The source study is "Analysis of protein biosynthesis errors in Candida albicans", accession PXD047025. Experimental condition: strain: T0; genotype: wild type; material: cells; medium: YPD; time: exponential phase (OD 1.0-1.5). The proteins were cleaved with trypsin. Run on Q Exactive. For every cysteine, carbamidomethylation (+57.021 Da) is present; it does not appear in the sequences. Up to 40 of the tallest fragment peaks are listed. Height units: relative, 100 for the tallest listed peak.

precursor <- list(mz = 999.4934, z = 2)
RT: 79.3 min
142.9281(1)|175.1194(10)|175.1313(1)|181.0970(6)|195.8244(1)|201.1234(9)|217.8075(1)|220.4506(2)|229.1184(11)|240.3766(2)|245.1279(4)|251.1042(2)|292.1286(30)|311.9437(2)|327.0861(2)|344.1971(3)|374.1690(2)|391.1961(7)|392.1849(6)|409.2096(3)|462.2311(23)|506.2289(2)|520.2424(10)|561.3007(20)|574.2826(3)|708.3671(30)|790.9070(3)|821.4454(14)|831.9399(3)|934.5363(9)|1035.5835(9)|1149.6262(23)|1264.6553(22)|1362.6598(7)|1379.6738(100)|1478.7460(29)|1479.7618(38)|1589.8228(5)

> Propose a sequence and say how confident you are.
1. DIYQVDDNTLLFVATDR [firm]

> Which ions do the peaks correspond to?
175.1194 -> y1 +R | 391.1961 -> y3 +TD | 462.2311 -> y4 +A | 561.3007 -> y5 +V | 708.3671 -> y6 +F | 821.4454 -> y7 +L | 934.5363 -> y8 +L | 1035.5835 -> y9 +T | 1149.6262 -> y10 +N | 1264.6553 -> y11 +D | 1379.6738 -> y12 +D | 1478.7460 -> y13 +V | 229.1184 -> b2 +DI | 392.1849 -> b3 +Y | 520.2424 -> b4 +Q | 1362.6598 -> y12-17 | 374.1690 -> b3-18 | 201.1234 -> a2 | 292.1286 -> int(YQ) | 1479.7618 -> y13 13C

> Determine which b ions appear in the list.
b2, b3 and b4.

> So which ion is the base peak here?
The identity of the m/z 1379.6738 peak is y12: the last 12 residues (DDNTLLFVATDR), charge 1+.

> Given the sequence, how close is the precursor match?
Compared with the calculated m/z (999.4944), the error amounts to -1.0 ppm.